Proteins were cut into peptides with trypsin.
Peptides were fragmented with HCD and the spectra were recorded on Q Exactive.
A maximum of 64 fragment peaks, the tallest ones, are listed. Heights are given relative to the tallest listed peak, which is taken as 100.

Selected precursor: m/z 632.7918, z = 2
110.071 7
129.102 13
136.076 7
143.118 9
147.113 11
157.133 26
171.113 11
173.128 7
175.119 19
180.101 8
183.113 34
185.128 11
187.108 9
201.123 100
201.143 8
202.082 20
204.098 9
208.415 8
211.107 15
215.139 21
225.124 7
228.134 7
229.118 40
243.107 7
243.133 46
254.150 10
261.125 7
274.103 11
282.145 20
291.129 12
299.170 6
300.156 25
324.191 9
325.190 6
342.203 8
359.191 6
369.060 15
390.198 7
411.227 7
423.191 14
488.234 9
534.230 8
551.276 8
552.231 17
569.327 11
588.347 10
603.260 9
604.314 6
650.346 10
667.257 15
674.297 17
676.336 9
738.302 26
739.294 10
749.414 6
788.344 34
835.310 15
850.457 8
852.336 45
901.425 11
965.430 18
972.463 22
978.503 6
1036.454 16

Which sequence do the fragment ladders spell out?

The precursor appears at m/z 632.7918 with charge 2+; its neutral mass is 1263.569 Da.

y ions read from the C-terminal end; the starting point is water plus a proton (19.018):
y1 147.113: +128.095 = K
y3 423.191: +276.078 = possibly E + M(+15.99)
y4 552.231: +129.040 = E
y5 667.257: +115.026 = D
y6 738.302: +71.045 = A
y7 852.336: +114.034 = N
y8 965.430: +113.094 = L/I
y9 1036.454: +71.024 = A
Taking the last y ion from MH+ leaves 228.12 = possibly D + L/I, or E + V

Take a proton (1.007) as the start and read the b series from the N-terminus:
b2 229.118: +228.111 = possibly D + L/I, or E + V, or M + P
b3 300.156: +71.038 = A

That gives {228.111}ALNADE{276.078}K; these steps do not settle the rest. Any L could be I.

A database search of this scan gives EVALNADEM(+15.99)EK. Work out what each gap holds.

EV accounts for the 228.111 gap (calc. 228.111).
M(+15.99)E accounts for the 276.078 gap (calc. 276.078).
The whole peptide comes to 1263.565 Da, against 1263.569 measured.

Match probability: 0.99
Assignments:
y1-H2O	129.102
y1	147.113
a2	201.123
b2-H2O	211.107
b2	229.118
b3-H2O	282.145
ALN internal	299.170
b3	300.156
y3-CH4SO	359.191
y3	423.191
y4-CH4SO	488.234
y4-H2O	534.230
y4	552.231
y5-CH4SO	603.260
y5	667.257
y6-CH4SO	674.297
y6	738.302
y7-CH4SO	788.344
y7-NH3	835.310
y7	852.336
y8-CH4SO	901.425
y8	965.430
y9-CH4SO	972.463
y9	1036.454